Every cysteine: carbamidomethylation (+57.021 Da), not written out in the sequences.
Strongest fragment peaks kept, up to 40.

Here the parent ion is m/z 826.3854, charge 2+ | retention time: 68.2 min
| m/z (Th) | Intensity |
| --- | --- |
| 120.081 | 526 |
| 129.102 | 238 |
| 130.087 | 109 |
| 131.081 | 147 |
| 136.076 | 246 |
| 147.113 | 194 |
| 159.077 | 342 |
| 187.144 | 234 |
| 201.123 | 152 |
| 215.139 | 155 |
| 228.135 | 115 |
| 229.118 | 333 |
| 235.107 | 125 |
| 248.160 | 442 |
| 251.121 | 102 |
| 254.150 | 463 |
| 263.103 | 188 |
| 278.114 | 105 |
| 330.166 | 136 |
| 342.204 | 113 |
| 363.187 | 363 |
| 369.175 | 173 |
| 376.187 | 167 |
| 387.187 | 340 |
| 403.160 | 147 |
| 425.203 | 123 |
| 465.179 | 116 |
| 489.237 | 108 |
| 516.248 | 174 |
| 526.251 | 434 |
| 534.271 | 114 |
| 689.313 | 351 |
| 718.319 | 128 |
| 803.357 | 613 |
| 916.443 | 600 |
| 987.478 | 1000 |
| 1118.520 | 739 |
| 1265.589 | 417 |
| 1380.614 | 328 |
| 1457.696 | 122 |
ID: GTLDFMALNYYDTK, secure, 99%
Calculated monoisotopic mass: 1650.7600 Da; Mass error: -2.2 ppm; Explained intensity: 92%; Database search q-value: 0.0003; Protein: Myrosinase 1-like (PSYICH_LOCUS346, A0A9P0CGB7); Observed mass: 1650.756 Da
Matched peaks:
987.478 y8
1118.520 y9
803.357 y6
916.443 y7
120.081 imm F
254.150 b3-H2O
248.160 y2
526.251 y4
1265.589 y10
363.187 y3
689.313 y5
159.077 b2
387.187 b4
229.118 int. LD
1380.614 y11
136.076 imm Y
129.102 y1-H2O
187.144 int. TL-CO
147.113 y1
263.103 int. DF
516.248 b5-H2O
369.175 b4-H2O
376.187 int. LDF
215.139 int. TL
201.123 int. LD-CO
131.081 a2
330.166 int. TLD
718.319 b7-H2O
235.107 int. DF-CO
465.179 int. DFMA
228.135 int. LN
130.087 y1-NH3
278.114 int. NY

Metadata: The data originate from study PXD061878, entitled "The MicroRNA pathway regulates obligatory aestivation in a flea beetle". Sample: Psylliodes chrysocephalus. Sample details: material: whole body, adult females (pool of 4). Protease for the digest: trypsin. Instrument: Q Exactive, HCD.